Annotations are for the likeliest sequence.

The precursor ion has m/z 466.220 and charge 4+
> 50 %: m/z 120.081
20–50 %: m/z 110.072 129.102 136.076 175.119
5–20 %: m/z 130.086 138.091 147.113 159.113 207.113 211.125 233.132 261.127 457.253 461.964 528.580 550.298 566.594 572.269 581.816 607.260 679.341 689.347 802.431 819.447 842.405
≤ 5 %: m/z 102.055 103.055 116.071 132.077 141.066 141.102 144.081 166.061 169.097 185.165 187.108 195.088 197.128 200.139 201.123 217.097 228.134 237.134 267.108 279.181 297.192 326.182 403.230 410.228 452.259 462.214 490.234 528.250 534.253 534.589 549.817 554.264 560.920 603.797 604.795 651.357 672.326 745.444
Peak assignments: y1 at 175.119 | y3 at 403.230 | y4 at 550.298 | y5 at 679.341 | y6 at 842.405 | y7(2+) at 490.234 | y9(2+) at 554.264 | y10(2+) at 603.797 | y11(2+) at 672.326 | y13(3+) at 534.253 | y14(3+) at 572.269 | parent-NH3(4+) at 461.964 | int GH at 195.088 | int VAG at 228.134 | int HV at 237.134 | int EH at 267.108 | imm E at 102.055 | imm H at 110.072 | imm F at 120.081 | imm Y at 136.076 | parent-NH3(4+)+i at 462.214 | y13(3+)+i at 534.589
Candidate peptides:
1. FNQEHVAGHYEFLDR (confidence 0.99)
Mods: none
Chemical formula: C84H116N24O25
Matched intensity: 53%
Bonds covered: 11 of 14
Protein: Uncharacterized protein YjpA (yjpA, O34446)
Location: 14-28
Protein's organism: Bacillus subtilis
Observed mass: 1860.851 Da

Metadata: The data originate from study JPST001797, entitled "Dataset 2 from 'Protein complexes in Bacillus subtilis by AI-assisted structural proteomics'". Sample source (organism): Bacillus subtilis subsp. subtilis str. 168. The sample: strain: 168; material: cell debris (insoluble fraction); treatment: in-cell crosslinking with DSSO; fraction: SCX 17-21. Enzymatic digestion was performed using trypsin. Measured on Q Exactive HF.